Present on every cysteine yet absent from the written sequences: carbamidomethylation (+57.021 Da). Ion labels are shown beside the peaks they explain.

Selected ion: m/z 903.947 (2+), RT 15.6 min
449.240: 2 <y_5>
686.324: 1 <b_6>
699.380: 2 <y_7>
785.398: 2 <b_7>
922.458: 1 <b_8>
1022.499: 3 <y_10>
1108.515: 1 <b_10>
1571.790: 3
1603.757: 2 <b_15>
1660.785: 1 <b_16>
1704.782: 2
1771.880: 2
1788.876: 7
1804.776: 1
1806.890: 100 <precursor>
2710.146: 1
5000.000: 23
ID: YAVNTHVHADHITGSGK
How sure: fairly confident
Modified residues: none
Formula: C78H119N25O25
Bonds covered: 7 of 16
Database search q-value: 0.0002
Neutral mass: 1805.879 Da

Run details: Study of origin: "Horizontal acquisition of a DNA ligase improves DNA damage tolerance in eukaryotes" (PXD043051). Source organism: Adineta vaga. Conditions of this sample: material: whole animal soluble protein extract. Digest: trypsin. Spectra were acquired on timsTOF Pro.